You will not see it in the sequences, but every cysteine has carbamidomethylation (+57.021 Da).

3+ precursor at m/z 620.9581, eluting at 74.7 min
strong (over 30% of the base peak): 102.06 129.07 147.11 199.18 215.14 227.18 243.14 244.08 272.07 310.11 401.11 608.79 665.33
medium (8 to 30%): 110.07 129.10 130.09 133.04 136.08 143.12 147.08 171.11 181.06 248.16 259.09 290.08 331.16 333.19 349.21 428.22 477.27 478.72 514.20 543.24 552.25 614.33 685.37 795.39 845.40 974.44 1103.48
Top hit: ECELLLQ[Deamidated]ECAHQTTK (secure)
Formula: C76H125N21O29S2; Monoisotopic mass: 1859.8394 Da; Intensity explained: 72%; Bonds covered: 12 of 14; Protein match: SEC14-like protein 2 (SEC14L2, O76054); Residues: 127-141; Species: Homo sapiens; Neutral mass: 1859.852 Da; Stretches of unproven order: E1-C2, E3-L4
Labelled peaks:
a(1): 102.06
H immonium: 110.07
y(1)-H2O: 129.10
y(1)-NH3: 130.09
C(cam) immonium: 133.04
y(1): 147.11
internal LL-CO: 199.18
internal EL-CO: 215.14
internal LL: 227.18
internal EL: 243.14
y(2): 248.16
internal Q[Deamidated]E: 259.09
b(2)-H2O: 272.07
b(2): 290.08
internal QTT: 331.16
y(3): 349.21
b(3)-H2O: 401.11
y(4): 477.27
y(8)-H2O(2+): 478.72
b(4)-H2O: 514.20
y(9)-H2O(2+): 543.24
y(9)(2+): 552.25
y(10)(2+): 608.79
y(5): 614.33
y(11)(2+): 665.33
y(6): 685.37
y(7): 845.40
y(8): 974.44
y(9): 1103.48

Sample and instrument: This one is from Homo sapiens. Recorded for this sample: method: Q Exactive, LC-MS/MS. Cleavage enzyme: trypsin. Fragmentation mode: HCD.